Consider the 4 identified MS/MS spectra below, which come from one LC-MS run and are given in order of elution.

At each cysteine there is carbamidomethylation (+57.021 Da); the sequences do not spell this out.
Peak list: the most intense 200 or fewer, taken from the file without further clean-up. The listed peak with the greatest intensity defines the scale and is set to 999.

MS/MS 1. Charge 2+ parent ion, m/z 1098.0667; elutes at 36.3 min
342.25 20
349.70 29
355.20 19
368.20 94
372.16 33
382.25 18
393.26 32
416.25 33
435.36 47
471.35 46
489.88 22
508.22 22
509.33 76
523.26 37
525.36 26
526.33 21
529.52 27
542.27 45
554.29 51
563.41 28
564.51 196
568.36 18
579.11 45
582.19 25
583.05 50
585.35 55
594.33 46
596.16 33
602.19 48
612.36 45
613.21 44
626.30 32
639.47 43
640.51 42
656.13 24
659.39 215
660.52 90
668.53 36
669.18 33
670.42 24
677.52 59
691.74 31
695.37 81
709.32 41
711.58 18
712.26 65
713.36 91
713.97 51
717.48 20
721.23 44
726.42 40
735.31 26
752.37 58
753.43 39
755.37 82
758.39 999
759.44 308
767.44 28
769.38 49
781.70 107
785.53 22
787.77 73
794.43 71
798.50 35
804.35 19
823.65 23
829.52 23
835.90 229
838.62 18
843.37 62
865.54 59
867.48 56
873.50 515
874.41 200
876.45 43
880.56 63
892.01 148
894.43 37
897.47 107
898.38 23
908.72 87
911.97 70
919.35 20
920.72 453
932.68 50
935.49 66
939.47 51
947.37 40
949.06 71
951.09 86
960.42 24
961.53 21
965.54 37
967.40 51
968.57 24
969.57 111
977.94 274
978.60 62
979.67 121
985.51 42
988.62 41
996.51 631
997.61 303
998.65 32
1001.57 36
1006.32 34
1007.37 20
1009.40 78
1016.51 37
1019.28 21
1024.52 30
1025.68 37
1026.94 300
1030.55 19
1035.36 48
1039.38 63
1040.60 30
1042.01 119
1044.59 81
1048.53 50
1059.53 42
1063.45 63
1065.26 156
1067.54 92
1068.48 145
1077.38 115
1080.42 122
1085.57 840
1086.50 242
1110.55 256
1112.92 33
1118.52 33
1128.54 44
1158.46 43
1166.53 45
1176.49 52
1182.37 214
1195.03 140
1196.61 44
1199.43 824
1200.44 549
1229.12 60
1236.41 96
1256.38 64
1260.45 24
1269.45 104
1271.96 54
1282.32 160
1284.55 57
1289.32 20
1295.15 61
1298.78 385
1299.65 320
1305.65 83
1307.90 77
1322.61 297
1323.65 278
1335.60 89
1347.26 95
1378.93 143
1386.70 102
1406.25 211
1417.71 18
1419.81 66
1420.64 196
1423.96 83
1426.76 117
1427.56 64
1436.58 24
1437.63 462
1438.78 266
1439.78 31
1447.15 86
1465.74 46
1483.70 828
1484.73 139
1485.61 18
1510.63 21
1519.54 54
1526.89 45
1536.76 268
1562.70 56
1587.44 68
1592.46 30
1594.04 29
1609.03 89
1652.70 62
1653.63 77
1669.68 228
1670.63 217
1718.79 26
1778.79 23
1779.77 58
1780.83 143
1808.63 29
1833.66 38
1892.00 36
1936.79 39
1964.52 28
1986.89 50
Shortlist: {"AAVNGLWGKVNPDDVGGEALGR": 0.99}
Matched intensity: 60%
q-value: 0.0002
Matched peaks: y4 (416.25) | b6-H2O (508.22) | y6 (602.19) | y7 (659.39) | y7 isotope (660.52) | b7-NH3 (695.37) | b7 (712.26) | b8-NH3 (752.37) | y8 (758.39) | y8 isotope (759.44) | b8 (769.38) | y16 2+ (835.90) | y9 (873.50) | y9 isotope (874.41) | y17 2+ (892.01) | b9 (897.47) | b9 isotope (898.38) | y18 2+ (920.72) | y19 2+ (977.94) | b10-H2O (978.60) | b10 (996.51) | b10 isotope (997.61) | y20 2+ (1026.94) | y11-H2O (1067.54) | y11-NH3 (1068.48) | y11 (1085.57) | y11 isotope (1086.50) | b11 (1110.55) | y12 (1199.43) | y12 isotope (1200.44) | y13 (1298.78) | y13 isotope (1299.65) | b13-NH3 (1305.65) | b13 (1322.61) | b13 isotope (1323.65) | b14-NH3 (1420.64) | y14 (1426.76) | b14 (1437.63) | b14 isotope (1438.78) | y15-H2O (1465.74) | y15 (1483.70) | y15 isotope (1484.73) | b15 (1536.76) | y16 (1669.68) | y16 isotope (1670.63) | b18 (1779.77)

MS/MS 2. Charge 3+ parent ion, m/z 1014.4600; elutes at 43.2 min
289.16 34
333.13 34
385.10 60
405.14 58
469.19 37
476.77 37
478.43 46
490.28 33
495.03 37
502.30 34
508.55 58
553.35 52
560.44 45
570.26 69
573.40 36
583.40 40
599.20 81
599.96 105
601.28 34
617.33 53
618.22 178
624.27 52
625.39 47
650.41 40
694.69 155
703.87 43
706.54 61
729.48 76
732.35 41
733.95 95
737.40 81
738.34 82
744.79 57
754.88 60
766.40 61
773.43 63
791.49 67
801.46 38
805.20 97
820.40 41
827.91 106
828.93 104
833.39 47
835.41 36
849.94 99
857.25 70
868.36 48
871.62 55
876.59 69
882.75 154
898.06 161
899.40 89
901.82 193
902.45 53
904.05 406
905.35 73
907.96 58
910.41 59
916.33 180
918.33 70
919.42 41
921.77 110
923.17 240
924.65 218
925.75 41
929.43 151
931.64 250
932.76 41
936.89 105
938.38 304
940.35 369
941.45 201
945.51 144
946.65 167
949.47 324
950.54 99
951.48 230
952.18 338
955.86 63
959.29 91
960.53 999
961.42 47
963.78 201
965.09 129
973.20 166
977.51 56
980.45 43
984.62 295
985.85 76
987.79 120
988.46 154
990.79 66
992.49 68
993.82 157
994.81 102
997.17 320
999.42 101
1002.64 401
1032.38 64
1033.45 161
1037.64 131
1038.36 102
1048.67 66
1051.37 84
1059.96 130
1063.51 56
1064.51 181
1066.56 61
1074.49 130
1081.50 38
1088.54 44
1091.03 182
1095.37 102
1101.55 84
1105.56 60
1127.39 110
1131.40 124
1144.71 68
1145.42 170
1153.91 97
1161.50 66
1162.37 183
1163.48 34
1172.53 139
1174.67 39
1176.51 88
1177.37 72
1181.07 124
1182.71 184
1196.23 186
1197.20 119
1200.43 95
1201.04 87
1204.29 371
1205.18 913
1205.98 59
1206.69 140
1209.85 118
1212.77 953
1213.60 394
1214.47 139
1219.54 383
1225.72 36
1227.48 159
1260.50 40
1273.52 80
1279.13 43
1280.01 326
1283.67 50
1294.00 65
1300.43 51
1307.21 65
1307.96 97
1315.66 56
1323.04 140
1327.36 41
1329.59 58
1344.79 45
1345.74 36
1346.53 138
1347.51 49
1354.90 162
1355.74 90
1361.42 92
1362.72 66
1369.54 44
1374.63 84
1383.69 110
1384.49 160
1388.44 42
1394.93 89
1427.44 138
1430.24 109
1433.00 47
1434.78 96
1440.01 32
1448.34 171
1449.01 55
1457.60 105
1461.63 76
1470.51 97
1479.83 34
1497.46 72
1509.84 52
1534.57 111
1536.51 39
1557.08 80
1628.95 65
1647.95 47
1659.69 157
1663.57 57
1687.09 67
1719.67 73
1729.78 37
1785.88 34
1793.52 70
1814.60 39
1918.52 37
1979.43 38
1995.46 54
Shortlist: {"STSGPGMPM[Oxidation]NWPQFEEWNPDLPHTAAK": 0.85, "STSGPGM[Oxidation]PMNWPQFEEWNPDLPHTAAK": 0.05}
Matched intensity: 21%
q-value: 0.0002
Source protein: Protein kinase C and casein kinase substrate in neurons protein 1 (Pacsin1, Q9Z0W5)
Location: 286-312
Matched peaks (first sequence): y3 (289.16) | b4 (333.13) | b6-H2O (469.19) | b7 (618.22) | y6 (624.27) | b13 2+ (694.69) | y7 (737.40) | y14 2+ (827.91) | y23 3+ (904.05) | y16-H2O 2+ or y9-H2O (931.64) | y16 2+ (940.35) | y9 (949.47) | y9 isotope (950.54) | y25 3+ (952.18) | b10-NH3 (959.29) | y17 2+ (1033.45) | y10 (1063.51) | b19 2+ (1095.37) | b11-NH3 (1145.42) | b11 (1162.37) | b11 isotope (1163.48) | b21 2+ (1209.85) | y20 2+ (1212.77) | y24 2+ (1383.69) | y25 2+ (1427.44) | b26 2+ (1448.34) | b14 (1534.57) | b15 (1663.57)

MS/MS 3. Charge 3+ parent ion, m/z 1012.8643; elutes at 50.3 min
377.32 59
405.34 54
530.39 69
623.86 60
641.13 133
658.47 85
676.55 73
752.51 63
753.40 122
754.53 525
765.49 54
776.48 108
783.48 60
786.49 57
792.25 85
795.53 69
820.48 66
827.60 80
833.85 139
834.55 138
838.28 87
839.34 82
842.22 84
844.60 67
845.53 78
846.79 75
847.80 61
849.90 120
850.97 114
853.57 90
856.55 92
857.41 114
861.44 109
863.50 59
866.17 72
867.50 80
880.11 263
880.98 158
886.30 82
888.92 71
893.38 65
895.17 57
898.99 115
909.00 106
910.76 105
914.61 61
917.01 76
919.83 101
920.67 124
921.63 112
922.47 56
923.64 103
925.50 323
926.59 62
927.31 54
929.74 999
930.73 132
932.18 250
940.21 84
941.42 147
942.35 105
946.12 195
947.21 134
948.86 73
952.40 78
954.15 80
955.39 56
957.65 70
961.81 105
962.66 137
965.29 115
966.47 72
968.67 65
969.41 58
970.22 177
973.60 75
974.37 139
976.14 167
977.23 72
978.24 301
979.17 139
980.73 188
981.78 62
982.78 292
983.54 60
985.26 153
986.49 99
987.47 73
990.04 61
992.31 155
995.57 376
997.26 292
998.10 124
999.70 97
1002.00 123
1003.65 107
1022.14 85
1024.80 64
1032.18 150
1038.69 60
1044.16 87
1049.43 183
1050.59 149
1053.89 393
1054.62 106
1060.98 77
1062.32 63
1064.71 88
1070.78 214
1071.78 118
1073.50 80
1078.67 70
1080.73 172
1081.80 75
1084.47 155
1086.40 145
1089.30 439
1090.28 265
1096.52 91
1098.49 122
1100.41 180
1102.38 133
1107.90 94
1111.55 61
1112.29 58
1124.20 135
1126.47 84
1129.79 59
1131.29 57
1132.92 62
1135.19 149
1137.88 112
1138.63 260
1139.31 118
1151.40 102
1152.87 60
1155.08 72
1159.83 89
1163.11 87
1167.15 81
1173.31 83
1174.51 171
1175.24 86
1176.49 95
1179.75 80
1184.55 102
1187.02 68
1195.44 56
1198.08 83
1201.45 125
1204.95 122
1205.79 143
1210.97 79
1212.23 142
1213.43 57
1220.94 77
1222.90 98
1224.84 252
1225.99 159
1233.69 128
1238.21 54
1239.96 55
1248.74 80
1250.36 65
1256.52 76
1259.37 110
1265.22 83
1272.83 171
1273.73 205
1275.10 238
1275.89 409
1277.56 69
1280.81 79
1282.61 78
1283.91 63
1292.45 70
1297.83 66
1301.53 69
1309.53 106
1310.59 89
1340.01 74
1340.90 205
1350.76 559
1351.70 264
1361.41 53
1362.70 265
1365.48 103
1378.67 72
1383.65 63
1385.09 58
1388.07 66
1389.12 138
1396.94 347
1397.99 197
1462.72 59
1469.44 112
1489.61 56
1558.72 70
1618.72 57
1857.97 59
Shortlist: {"LMNETTAVALAYGIYKQDLPSLDEKPR": 0.99}
Matched intensity: 14%
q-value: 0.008
Source protein: Heat shock 70 kDa protein 4L (Hspa4l, F7F2F3)
Location: 349-375
Matched peaks: y15 2+ (880.11) | b17-H2O 2+ or y25-H2O 3+ (925.50) | y8 (941.42) | y8 isotope (942.35) | y16 2+ (961.81) | b18 2+ (992.31) | y17 2+ (997.26) | y18 2+ (1053.89) | y9 (1054.62) | y19 2+ (1089.30) | y20 2+ (1138.63) | y22 2+ (1224.84) | y23 2+ (1275.10) | y25 2+ (1396.94)

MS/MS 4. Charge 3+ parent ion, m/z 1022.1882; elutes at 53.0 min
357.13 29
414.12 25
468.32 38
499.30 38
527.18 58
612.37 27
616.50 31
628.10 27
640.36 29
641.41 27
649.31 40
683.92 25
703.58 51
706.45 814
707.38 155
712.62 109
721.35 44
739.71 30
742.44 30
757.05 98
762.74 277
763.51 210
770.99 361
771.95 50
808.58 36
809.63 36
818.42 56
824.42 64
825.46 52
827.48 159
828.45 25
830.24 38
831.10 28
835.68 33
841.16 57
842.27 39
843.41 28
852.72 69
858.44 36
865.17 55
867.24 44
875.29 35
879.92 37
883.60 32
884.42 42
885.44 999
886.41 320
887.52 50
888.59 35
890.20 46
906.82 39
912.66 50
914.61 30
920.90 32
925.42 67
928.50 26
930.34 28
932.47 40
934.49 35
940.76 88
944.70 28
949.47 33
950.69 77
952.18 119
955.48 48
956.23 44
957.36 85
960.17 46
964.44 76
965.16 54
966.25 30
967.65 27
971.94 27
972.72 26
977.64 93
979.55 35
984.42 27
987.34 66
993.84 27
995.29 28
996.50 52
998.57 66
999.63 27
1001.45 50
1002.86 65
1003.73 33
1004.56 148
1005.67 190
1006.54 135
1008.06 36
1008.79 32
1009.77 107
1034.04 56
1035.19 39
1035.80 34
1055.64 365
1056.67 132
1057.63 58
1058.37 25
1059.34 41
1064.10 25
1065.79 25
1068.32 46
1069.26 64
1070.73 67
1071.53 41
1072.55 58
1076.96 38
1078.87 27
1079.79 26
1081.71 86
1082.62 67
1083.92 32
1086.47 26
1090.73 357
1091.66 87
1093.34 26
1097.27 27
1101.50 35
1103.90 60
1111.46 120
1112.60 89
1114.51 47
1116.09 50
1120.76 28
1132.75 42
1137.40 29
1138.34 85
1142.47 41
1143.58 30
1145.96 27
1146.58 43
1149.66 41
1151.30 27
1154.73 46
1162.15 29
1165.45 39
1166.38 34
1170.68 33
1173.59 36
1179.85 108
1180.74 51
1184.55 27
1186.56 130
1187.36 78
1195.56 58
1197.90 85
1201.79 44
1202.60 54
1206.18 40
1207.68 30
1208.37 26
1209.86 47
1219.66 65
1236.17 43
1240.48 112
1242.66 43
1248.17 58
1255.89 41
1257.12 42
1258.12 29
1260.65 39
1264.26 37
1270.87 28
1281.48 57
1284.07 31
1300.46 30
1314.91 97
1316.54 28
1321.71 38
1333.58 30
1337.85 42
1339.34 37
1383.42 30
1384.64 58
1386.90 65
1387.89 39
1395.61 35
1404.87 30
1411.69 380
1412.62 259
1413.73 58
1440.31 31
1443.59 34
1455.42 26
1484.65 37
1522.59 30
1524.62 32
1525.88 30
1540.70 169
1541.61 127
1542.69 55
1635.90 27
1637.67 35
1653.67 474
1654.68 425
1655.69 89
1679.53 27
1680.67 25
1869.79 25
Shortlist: {"SLGPLGGGGQTWEGSGVLPCVGIPAEQALEK": 0.90}
Matched intensity: 45%
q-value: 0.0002
Matched peaks: b5 (468.32) | y13 2+ (706.45) | b16-H2O 2+ (712.62) | b17 2+ (770.99) | b10 (824.42) | b18 2+ (827.48) | y8 (885.44) | y8 isotope (886.41) | b11 (925.42) | y19 2+ (977.64) | y9 (998.57) | y9 isotope (999.63) | b21 2+ (1005.67) | y10 (1055.64) | y10 isotope (1056.67) | b23-H2O 2+ (1081.71) | b23 2+ (1090.73) | b12 (1111.46) | b12 isotope (1112.60) | b13 (1240.48) | y12 (1314.91) | b15 (1384.64) | y13 (1411.69) | y13 isotope (1412.62) | b17 (1540.70) | b17 isotope (1541.61) | b18 (1653.67) | b18 isotope (1654.68)

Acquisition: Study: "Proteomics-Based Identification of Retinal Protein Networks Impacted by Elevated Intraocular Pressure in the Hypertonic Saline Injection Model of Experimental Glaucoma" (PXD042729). Taxon: Rattus norvegicus. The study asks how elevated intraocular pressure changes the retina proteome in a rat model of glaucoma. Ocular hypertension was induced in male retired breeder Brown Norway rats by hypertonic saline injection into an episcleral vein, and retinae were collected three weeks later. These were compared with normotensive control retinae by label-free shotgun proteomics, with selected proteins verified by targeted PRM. Retinal protein extraction, reduction, alkylation and trypsin digestion; nanoLC on a 15 cm EASY-Spray PepMap C18 column with a 2 h gradient; data-dependent CID MS/MS on an LTQ Orbitrap Velos Pro; two technical repeats per sample. Sample details: strain: Brown Norway; material: retina; health: ocular hypertension; treatment: hypertonic saline episcleral vein injection; time: 3 weeks after ocular hypertension. Digest: trypsin. Measured on LTQ Orbitrap Velos. MS2 resolution: low (0.5 m/z tolerance).